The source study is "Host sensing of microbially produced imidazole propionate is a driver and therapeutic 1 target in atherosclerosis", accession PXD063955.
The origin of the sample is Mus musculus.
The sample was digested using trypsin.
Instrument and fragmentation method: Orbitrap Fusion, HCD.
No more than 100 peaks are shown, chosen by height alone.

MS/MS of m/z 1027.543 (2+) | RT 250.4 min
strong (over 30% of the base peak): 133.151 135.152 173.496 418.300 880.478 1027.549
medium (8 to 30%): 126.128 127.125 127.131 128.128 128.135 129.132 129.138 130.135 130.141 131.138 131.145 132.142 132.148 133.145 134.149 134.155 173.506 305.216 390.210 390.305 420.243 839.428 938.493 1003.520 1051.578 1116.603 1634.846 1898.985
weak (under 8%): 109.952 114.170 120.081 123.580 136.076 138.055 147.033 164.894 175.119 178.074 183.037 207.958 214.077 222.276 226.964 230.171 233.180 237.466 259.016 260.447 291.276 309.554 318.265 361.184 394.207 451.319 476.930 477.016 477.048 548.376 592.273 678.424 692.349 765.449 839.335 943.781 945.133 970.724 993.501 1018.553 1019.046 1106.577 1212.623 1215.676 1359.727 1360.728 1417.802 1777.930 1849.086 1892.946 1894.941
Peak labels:
mz,ion
175.119,y1 +R
390.210,y3 +QS
592.273,y5 +SD
1003.520,y9
1116.603,y10 +I
1215.676,y11 +V
1634.846,y15
420.243,b1 +[TMTpro]-D
692.349,b4 +TGN
839.428,b5 +F
938.493,b6 +V
1051.578,b7 +I
1027.549,p++
120.081,imm(F)
305.216,intact tag
126.128,tag reporter
127.125,tag reporter
127.131,tag reporter
128.128,tag reporter
128.135,tag reporter
129.132,tag reporter
129.138,tag reporter
130.135,tag reporter
130.141,tag reporter
131.138,tag reporter
131.145,tag reporter
132.142,tag reporter
132.148,tag reporter
133.145,tag reporter
133.151,tag reporter
134.149,tag reporter
134.155,tag reporter
135.152,tag reporter
Peptide call: [TMTpro]-DTGNFVIGQILSDQSR
Probability correct: 99%
Also possible: none
PTMs: a TMTpro tag on the N-terminus; Chemical formula: C82[13C]7H145N23[15N]2O30; Theoretical neutral mass: 2053.0765 Da; Matched intensity: 60%; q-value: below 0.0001; From protein: DNA polymerase alpha catalytic subunit (Pola1, P33609); Residues: 1094-1109; Residues whose order the peaks leave open: T2-N4, G8-L11, S12-D13, Q14-S15